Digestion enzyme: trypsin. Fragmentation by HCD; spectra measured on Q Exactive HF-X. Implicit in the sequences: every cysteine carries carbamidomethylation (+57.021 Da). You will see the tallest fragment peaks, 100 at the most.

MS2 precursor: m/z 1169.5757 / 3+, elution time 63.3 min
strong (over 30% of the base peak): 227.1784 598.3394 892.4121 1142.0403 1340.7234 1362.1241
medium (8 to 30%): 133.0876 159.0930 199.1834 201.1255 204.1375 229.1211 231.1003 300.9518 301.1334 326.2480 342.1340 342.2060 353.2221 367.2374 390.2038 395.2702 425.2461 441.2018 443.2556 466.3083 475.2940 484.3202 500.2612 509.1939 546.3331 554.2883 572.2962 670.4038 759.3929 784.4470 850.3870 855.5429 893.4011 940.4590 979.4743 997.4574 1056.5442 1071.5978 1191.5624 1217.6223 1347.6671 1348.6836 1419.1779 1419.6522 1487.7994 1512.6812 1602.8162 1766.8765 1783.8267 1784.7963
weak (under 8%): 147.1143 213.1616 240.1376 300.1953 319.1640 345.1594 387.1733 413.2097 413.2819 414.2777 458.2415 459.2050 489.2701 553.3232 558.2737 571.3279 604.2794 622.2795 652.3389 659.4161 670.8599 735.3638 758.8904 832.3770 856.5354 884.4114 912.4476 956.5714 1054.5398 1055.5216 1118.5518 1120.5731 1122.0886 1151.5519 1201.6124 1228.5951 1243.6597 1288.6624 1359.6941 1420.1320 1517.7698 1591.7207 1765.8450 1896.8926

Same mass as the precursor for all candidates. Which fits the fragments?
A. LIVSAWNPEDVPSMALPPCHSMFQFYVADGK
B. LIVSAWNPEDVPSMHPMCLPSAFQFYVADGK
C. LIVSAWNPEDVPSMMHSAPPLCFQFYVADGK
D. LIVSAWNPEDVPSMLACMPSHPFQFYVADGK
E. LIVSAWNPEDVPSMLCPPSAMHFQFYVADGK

A
Matched b and y fragment ions: 19 for A, 15 for B, 16 for C, 17 for D and 15 for E.

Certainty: almost certain
Peak labels: 147.1143 = y1; 159.0930 = imm W; 199.1834 = a2; 204.1375 = y2; 227.1784 = b2; 300.1953 = internal IVS; 319.1640 = y3; 326.2480 = b3; 342.1340 = internal PED; 345.1594 = internal SAW; 387.1733 = internal PSMA; 390.2038 = y4; 395.2702 = b4-H2O; 413.2819 = b4; 441.2018 = internal PEDV; 459.2050 = internal SAWN; 466.3083 = b5-H2O; 484.3202 = b5; 489.2701 = y5; 500.2612 = internal PSMAL; 652.3389 = y6; 670.4038 = b6; 784.4470 = b7; 892.4121 = y15^2; 1056.5442 = y9-H2O; 1142.0403 = y20^2; 1151.5519 = b21^2; 1191.5624 = y21^2; 1362.1241 = y24^2; 1419.1779 = b25-H2O^2; 1783.8267 = y15; 1896.8926 = y16
Probable second peptide in the scan: DLLTEYDFPGDDTPVIAGSALK [z=2] - 229.1211 = b2; 342.2060 = b3; 443.2556 = b4; 475.2940 = y5; 546.3331 = y6; 572.2962 = b5; 659.4161 = y7; 735.3638 = b6; 855.5429 = y9; 1340.7234 = y14; 1487.7994 = y15; 1602.8162 = y16